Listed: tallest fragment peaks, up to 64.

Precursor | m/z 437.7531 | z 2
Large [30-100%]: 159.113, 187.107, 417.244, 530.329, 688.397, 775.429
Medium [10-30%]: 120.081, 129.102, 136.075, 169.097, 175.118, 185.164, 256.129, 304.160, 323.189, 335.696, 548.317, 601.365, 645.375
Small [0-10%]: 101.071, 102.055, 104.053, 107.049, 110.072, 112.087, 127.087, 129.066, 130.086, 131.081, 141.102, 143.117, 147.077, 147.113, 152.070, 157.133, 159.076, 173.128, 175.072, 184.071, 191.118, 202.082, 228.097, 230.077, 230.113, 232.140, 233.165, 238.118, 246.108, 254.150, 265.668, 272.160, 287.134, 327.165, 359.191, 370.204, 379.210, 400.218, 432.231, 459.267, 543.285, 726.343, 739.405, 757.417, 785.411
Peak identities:
- 175.118: y1
- 304.160: y2
- 417.244: y3
- 530.329: y4
- 265.668: y4^2
- 601.365: y5
- 688.397: y6
- 775.429: y7
- 187.107: b2
- 287.134: y2-17
- 400.218: y3-17
- 335.696: y6-18^2
- 757.417: y7-18
- 379.210: y7-18^2
- 169.097: b2-18
- 256.129: b3-18
- 327.165: b4-18
- 159.113: a2
- 131.081: internal SA-28
- 147.077: internal SS-28
- 159.076: internal SA
- 175.072: internal SS
- 228.097: internal SSA-18
- 246.108: internal SSA
- 254.150: internal SAL-18
- 272.160: internal SAL
- 359.191: internal SSAL
- 102.055: imm. E
- 112.087: imm. R-17
Leading candidate: VSSALIER
Conf.: 99%
PTMs: none | Calculated monoisotopic mass: 873.4920 Da | Error: -0.4 ppm | Intensity explained: 65% | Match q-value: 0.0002 | Observed mass: 873.492 Da

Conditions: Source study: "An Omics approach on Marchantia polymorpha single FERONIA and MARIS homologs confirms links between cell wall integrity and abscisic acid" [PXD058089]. Organism of origin: Marchantia polymorpha. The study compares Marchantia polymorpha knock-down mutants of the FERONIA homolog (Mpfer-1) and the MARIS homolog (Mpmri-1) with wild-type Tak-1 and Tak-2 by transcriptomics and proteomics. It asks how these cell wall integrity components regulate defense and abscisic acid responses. The sample: run type: fraction series; material: thallus with rhizoids; pooled conditions: Tak-1, Tak-2, Mpfer-1, Mpmri-1; extract: strong cation exchange fractionation; fraction: SCX fraction 7. Digestion of the proteins employed trypsin. The mass spectrometer used was Q Exactive Plus, with HCD as the fragmentation method.